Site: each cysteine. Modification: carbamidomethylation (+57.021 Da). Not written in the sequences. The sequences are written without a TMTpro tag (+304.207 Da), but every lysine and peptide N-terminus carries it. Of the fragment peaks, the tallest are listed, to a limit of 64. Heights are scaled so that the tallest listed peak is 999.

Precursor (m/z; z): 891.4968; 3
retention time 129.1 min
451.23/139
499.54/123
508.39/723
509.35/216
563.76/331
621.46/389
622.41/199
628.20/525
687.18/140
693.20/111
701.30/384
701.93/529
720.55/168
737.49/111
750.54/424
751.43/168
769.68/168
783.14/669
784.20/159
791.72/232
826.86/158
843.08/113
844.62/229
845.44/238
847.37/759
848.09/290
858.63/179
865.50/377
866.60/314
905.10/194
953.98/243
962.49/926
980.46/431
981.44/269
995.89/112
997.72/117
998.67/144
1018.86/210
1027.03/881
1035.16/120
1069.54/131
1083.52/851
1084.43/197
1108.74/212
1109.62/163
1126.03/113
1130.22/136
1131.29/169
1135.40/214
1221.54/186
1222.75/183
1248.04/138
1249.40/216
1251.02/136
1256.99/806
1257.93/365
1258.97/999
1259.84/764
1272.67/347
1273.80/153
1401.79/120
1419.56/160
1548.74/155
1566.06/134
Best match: KFLQEFYQDDELGK (confidence 0.99)
Modified residues: only the fixed ones | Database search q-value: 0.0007 | Source protein: DNA replication licensing factor MCM7 (MCM7, P33993) | Location: 15-28 | Organism: Homo sapiens | Order not shown by the fragments: F2-L3, Q4-E5
Ion assignments:
b10++: 962.49
b11++: 1027.03
b12++: 1083.52
b8++: 847.37
y2: 508.39
b7++: 783.14
b5++: 628.20
y6: 980.46
y4: 750.54
y3: 621.46
y5: 865.50
y6 M+1: 981.44
y2 M+1: 509.35
b4-NH3 or y7: 1108.74
y3 M+1: 622.41
y4 M+1: 751.43
y1: 451.23
b3++: 499.54
b6: 1401.79
b3: 997.72
b1: 737.49

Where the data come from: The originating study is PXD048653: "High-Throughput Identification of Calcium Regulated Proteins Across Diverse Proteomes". Organism of origin: Homo sapiens. Recorded for this sample: strain: HEK293T; material: cell lysate, soluble fraction after heating; treatment: thermal gradient 42-62 °C (PISA); fraction: 2. For digestion, trypsin was used. The fragmentation method was CID, and the measurements were made on Orbitrap Eclipse. The fragment scans are low resolution (about ±0.5 m/z).